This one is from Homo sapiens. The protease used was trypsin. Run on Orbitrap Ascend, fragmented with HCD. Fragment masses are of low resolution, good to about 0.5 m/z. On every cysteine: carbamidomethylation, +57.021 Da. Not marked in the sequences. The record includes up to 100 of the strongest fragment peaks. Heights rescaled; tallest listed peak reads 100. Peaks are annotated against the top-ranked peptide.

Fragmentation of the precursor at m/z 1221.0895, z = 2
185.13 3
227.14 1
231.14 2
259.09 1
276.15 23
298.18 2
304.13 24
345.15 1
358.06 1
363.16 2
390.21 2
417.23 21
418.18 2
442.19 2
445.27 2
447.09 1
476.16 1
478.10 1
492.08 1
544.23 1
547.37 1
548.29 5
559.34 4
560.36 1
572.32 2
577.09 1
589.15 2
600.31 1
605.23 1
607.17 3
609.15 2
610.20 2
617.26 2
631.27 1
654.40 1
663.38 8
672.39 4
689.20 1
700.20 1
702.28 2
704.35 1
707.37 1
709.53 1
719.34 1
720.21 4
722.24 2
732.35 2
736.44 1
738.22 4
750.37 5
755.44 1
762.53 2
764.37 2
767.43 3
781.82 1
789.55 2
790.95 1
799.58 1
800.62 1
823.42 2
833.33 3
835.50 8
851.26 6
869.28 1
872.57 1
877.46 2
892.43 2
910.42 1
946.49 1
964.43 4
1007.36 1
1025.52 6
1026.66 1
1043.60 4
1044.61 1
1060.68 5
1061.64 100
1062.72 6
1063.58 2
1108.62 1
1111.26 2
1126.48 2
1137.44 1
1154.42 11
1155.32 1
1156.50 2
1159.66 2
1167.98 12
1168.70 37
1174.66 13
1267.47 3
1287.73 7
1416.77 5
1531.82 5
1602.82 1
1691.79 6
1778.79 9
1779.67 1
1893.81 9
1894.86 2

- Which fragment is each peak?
  y1 +R(+10) 185.13, y4 +NFI 559.34, y5 +L 672.39, y6 +Y 835.50, y7 +E 964.43, y8 +P 1061.64, y9 +I 1174.66, y10 +L 1287.73, y11 +E 1416.77, b8 1025.52, b9 +E 1154.42, b10 +L 1267.47, y8-H2O 1043.60, y12-H2O²⁺ 764.37, y4 13C 560.36, b8 13C 1026.66, y8 13C 1062.72, b9 13C 1155.32

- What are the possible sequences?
  VFIM(ox)DNCEELIPEYLNFIR(+10), probability 0.99

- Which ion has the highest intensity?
  The annotation at m/z 1061.64 is y8, which stands for the last 8 residues (PEYLNFIR), charge 1+.

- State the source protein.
  Heat shock protein HSP 90-alpha (HSP90AA1, P07900), residues 368 to 386.

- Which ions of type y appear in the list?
  y1, y4, y5, y6, y7, y8, y9, y10 and y11.